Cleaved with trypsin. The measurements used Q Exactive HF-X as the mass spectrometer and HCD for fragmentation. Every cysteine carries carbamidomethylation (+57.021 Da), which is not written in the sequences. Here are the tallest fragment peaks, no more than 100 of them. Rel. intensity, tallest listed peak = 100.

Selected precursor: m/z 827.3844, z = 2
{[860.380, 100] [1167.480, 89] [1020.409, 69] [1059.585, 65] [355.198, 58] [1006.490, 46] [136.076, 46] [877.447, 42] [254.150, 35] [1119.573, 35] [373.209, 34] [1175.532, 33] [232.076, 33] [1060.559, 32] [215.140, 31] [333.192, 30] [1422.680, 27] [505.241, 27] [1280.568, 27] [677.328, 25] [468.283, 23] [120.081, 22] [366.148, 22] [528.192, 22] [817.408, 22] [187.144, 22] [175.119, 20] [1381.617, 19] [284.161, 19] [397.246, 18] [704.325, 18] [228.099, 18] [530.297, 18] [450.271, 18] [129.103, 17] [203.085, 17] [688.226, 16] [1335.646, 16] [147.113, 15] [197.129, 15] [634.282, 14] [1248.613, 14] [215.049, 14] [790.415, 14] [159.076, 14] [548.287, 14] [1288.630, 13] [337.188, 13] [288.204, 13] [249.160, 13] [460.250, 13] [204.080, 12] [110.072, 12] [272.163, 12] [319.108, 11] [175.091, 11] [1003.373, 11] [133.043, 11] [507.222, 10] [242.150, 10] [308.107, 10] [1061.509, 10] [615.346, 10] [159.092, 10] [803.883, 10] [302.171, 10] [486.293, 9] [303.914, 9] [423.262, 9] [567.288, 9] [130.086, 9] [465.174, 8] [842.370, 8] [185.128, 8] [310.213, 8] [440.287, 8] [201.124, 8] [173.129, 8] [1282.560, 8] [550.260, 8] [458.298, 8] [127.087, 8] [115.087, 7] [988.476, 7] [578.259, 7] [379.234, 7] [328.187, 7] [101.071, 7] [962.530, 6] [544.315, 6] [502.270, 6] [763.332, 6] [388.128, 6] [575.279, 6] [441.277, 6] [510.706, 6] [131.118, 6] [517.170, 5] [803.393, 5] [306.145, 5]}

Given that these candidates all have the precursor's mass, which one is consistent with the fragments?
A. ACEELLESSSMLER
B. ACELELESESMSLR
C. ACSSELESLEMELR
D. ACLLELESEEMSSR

Choice C, ACSSELESLEMELR.

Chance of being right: 90%
Matched peaks:
  175.119 y1
  288.204 y2
  548.287 y4
  677.328 y5
  790.415 y6
  877.447 y7
  1006.490 y8
  1119.573 y9
  1248.613 y10
  1335.646 y11
  1422.680 y12
  232.076 b2
  319.108 b3
  988.476 y8-H2O
  388.128 b4-H2O
  517.170 b5-H2O
  204.080 a2
  133.043 imm C(cam)
Probable second peptide in the scan: ASLTLFCPEEGDWK/2 at m/z 826.88, with y1 147.113, b2 159.076, b3 272.163, y2 333.192, b4 373.209, b5 486.293, y4 505.241, y5 634.282, y6 763.332, y7 860.380, y8 1020.409, y9 1167.480, y10 1280.568, y11 1381.617